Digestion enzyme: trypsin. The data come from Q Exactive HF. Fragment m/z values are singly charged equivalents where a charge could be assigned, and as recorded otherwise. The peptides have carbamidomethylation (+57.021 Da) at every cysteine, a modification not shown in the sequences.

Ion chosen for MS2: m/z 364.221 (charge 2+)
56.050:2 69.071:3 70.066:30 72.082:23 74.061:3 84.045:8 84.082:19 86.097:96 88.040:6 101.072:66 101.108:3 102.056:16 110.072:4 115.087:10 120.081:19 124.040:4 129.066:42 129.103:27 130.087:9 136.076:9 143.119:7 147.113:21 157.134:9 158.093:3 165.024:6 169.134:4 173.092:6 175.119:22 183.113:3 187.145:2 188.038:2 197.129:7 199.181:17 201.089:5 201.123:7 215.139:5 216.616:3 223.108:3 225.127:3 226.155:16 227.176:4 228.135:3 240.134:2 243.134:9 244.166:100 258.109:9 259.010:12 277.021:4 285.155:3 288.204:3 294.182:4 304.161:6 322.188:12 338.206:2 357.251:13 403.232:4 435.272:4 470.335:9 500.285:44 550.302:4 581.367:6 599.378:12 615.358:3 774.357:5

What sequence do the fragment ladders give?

Precursor (2+) at m/z 364.221: neutral mass 726.427 Da.

y series read C-terminus first; origin at water plus a proton (19.018):
y1 147.113: +128.095 = K
y2 244.166: +97.053 = P
y3 357.251: +113.085 = L/I
y4 470.335: +113.084 = L/I
y5 599.378: +129.043 = E
Remaining mass between the last y ion and MH+: 128.06 = a gap, perhaps Q, or A + G

Series: b; read from: N-terminus; start: a proton (1.007):
b? 129.066: +128.059 = a gap, perhaps Q, or A + G
b? 258.109: +129.043 = E

Sequence with mass gaps: [128.059 Da]ELLPK. Leu and Ile weigh the same, so both are written L.

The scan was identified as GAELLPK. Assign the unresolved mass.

GA accounts for the 128.059 gap (calc. 128.059).
The peptide's calculated mass is 726.428 Da.

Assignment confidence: 99%
What each peak is:
imm(P): 70.07
imm(E-H2O): 84.05
imm(K-NH3): 84.08
imm(L/I): 86.10
a2: 101.07
imm(K): 101.11
imm(E): 102.06
b2: 129.07
y1-H2O: 129.10
y1-NH3: 130.09
y1: 147.11
int(AE-CO): 173.09
int(LL-CO): 199.18
int(AE): 201.09
int(EL-CO): 215.14
y2-H2O: 226.16
int(LL): 227.18
int(EL): 243.13
y2: 244.17
b3: 258.11
y3: 357.25
y4: 470.34
y5-H2O: 581.37
y5: 599.38